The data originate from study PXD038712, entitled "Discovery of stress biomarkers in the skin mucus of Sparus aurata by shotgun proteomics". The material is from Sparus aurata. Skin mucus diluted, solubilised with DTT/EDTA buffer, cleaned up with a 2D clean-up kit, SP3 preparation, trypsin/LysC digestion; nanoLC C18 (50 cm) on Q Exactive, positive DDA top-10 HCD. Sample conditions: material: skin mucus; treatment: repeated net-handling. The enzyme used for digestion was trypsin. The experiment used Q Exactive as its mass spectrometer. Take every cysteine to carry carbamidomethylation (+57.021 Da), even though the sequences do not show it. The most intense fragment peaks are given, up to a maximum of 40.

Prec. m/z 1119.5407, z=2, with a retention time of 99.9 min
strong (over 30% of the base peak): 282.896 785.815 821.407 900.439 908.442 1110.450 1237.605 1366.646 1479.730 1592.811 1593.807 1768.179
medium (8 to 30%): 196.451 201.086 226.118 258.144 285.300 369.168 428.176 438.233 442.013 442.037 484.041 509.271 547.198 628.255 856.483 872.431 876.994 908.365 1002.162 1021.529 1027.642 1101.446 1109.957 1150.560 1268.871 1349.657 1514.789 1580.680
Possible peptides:
  AESDGSVLLESEISPNTAYQK (confidence 99%)
Calculated monoisotopic mass: 2237.0699 Da
Share of listed intensity explained: 55%
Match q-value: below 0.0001
Protein: Serine/threonine-protein phosphatase 4 regulatory subunit 3 (PPP4R3C, A0A671XWW2)
Residues: 44-64
Protein's organism: Sparus aurata
Residues whose order the peaks leave open: A1-E2, S3-S6, P15-T17, Y19-K21
Peak annotations:
mz,ion
201.086,b2
258.144,y2-NH3
438.233,y3
509.271,y4
547.198,b6
628.255,b7-H2O
821.407,y7
872.431,b9
908.442,y8
1021.529,y9
1150.560,y10
1237.605,y11
1366.646,y12
1479.730,y13
1592.811,y14
1593.807,y14+i